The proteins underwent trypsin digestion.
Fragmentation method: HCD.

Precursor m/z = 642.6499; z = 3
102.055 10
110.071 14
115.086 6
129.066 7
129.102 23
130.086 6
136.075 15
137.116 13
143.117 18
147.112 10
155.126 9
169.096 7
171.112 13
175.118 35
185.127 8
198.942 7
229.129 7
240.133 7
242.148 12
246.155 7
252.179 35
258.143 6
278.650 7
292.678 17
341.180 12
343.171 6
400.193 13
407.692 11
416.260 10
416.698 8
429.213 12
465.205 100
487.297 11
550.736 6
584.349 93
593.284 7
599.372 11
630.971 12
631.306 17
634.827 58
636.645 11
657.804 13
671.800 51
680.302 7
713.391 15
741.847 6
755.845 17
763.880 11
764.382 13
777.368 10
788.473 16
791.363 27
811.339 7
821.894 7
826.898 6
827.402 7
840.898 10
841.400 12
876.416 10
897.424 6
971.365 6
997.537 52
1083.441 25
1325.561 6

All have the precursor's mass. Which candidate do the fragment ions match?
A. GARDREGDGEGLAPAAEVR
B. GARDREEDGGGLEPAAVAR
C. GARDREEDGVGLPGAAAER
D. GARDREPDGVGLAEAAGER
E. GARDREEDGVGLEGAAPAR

It is B, GARDREEDGGGLEPAAVAR. Totals of matched b and y ions: 10 for A, 21 for B, 10 for C, 8 for D and 12 for E.

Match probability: 0.99
Fragment ions:
* 102.055 = Imm-E
* 129.066 = b2
* 143.117 = GL-CO internal
* 169.096 = PA internal
* 171.112 = GL internal
* 175.118 = y1
* 229.129 = y2-NH3
* 240.133 = PAA internal
* 242.148 = AAV internal
* 246.155 = y2
* 278.650 = b5(2+)
* 292.678 = y6(2+)
* 343.171 = b6(2+)
* 400.193 = b4
* 407.692 = b7(2+)
* 416.260 = y4
* 465.205 = b8(2+)
* 487.297 = y5
* 550.736 = b11(2+)
* 584.349 = y6
* 636.645 = parent-H2O(3+)
* 671.800 = b13(2+)
* 713.391 = y7
* 755.845 = b15(2+)
* 763.880 = y15(2+)
* 764.382 = y15(2+) M+1
* 791.363 = b16(2+)
* 840.898 = b17(2+)
* 841.400 = b17(2+) M+1
* 876.416 = b18(2+)
* 997.537 = y11
* 1083.441 = b11-NH3
* 1325.561 = b13-NH3